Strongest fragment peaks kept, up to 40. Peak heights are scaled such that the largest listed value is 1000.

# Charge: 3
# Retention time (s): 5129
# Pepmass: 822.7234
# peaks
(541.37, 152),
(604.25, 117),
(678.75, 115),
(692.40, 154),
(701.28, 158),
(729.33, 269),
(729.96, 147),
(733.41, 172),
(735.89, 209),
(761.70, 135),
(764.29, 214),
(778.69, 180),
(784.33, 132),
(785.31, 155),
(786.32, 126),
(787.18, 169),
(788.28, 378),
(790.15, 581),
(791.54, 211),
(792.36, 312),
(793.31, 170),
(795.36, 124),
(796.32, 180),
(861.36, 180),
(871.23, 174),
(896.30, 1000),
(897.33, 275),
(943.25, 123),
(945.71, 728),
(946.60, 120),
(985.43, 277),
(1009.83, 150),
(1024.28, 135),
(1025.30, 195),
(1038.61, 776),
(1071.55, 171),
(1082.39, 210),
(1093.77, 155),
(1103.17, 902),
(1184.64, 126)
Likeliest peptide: VYEGKVYTGLC(+57.02)NWYEKWDR (90%)
Modified residues: carbamidomethylation on C11; Monoisotopic mass: 2465.1474 Da; Share of listed intensity explained: 29%; Bonds covered: 8 of 18; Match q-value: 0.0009; From protein: Metalloproteinase inhibitor 3 (TIMP3, P26652); Taxon: Gallus gallus
Ion assignments: y(4) at 604.25 | y(9)(2+) at 678.75 | y(5) at 733.41 | y(11)(2+) at 764.29 | y(6) at 896.30 | y(6) iso1 at 897.33 | y(14)(2+) at 945.71 | y(15)(2+) at 1009.83 | y(7) at 1082.39

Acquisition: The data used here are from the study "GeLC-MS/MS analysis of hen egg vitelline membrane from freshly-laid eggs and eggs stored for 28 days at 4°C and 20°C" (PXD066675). Organism of origin: Gallus gallus. Recorded for this sample: strain: Lohmann Tradition laying hens; material: egg vitelline membrane; time: 0 days (freshly laid); treatment: none (freshly laid). Peptides were generated by digestion with trypsin. Note that the instrument was LTQ Orbitrap Velos. The fragment scans are low resolution (about ±0.5 m/z).